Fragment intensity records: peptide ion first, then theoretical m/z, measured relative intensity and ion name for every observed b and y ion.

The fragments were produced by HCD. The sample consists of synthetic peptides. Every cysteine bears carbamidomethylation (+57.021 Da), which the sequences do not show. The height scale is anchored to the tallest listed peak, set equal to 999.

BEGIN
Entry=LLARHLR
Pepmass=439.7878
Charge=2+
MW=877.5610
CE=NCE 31
- {175.119, 999} "y1"
- {227.175, 226} "b2"
- {288.203, 68} "y2"
- {291.185, 37} "y4++"
- {296.190, 32} "b5++"
- {326.704, 112} "y5++"
- {383.246, 140} "y6++"
- {425.262, 253} "y3"
- {454.314, 223} "b4"
- {591.373, 261} "b5"
- {652.400, 60} "y5"
- {704.457, 340} "b6"
END

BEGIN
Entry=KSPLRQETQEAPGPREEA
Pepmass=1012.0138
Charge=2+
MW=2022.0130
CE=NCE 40
- {216.134, 107} "b2"
- {313.187, 25} "b3"
- {426.271, 35} "b4"
- {504.241, 48} "y4"
- {534.793, 35} "b9++"
- {582.372, 303} "b5"
- {599.315, 29} "b10++"
- {601.294, 203} "y5"
- {634.833, 61} "b11++"
- {658.315, 129} "y6"
- {683.360, 17} "b12++"
- {710.431, 39} "b6"
- {711.870, 15} "b13++"
- {721.331, 58} "y13++"
- {755.368, 999} "y7"
- {799.382, 82} "y14++"
- {826.405, 941} "y8"
- {838.447, 109} "b15++"
- {839.473, 243} "b7"
- {902.969, 78} "b16++"
- {904.450, 200} "y16++"
- {940.521, 42} "b8"
- {947.966, 65} "y17++"
- {955.448, 160} "y9"
- {967.490, 181} "b17++"
- {1068.580, 82} "b9"
- {1083.506, 118} "y10"
- {1184.554, 269} "y11"
- {1197.622, 404} "b10"
- {1268.659, 221} "b11"
- {1313.597, 105} "y12"
- {1441.655, 41} "y13"
END

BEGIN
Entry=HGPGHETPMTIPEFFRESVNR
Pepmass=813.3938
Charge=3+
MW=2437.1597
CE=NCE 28
- {175.119, 17} "y1"
- {195.088, 21} "b2"
- {349.162, 4} "b4"
- {486.221, 6} "b5"
- {527.775, 4} "y8++"
- {716.311, 4} "b7"
- {813.409, 999} "y13++"
- {861.935, 24} "y14++"
- {912.459, 25} "y15++"
- {976.980, 19} "y16++"
- {1045.510, 6} "y17++"
- {1122.547, 22} "y19++"
- {1132.531, 4} "b20++"
- {1158.536, 5} "b11"
END

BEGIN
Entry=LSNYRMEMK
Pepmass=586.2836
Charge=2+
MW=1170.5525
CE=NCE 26
- {147.113, 665} "y1"
- {201.123, 58} "b2"
- {278.153, 665} "y2"
- {486.225, 148} "y7++"
- {529.742, 517} "y8++"
- {694.337, 53} "y5"
- {857.401, 65} "y6"
- {894.414, 999} "b7"
- {1025.454, 596} "b8"
- {1058.476, 202} "y8"
END

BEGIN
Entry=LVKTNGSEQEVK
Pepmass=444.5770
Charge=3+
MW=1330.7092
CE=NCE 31
- {147.113, 664} "y1"
- {213.160, 225} "b2"
- {246.181, 348} "y2"
- {560.286, 999} "y10++"
- {609.820, 776} "y11++"
- {632.325, 336} "y5"
- {890.421, 218} "y8"
- {991.469, 402} "y9"
END

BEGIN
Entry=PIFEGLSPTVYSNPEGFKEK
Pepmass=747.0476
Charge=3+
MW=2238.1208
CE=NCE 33
- {147.113, 109} "y1"
- {211.144, 999} "b2"
- {276.155, 152} "y2"
- {358.213, 296} "b3"
- {404.250, 324} "y3"
- {417.721, 360} "y7++"
- {474.743, 40} "y8++"
- {487.255, 236} "b4"
- {518.259, 38} "y9++"
- {544.277, 211} "b5"
- {551.319, 116} "y4"
- {599.791, 42} "y10++"
- {608.340, 389} "y5"
- {649.325, 30} "y11++"
- {657.361, 308} "b6"
- {699.849, 11} "y12++"
- {737.383, 126} "y6"
- {744.393, 433} "b7"
- {748.375, 136} "y13++"
- {791.891, 52} "y14++"
- {834.436, 857} "y7"
- {841.445, 22} "b8"
- {876.944, 20} "y16++"
- {942.493, 170} "b9"
- {948.479, 180} "y8"
- {1014.999, 18} "y18++"
- {1035.510, 370} "y9"
- {1041.562, 67} "b10"
- {1198.574, 379} "y10"
- {1297.642, 96} "y11"
- {1398.690, 59} "y12"
- {1495.743, 173} "y13"
END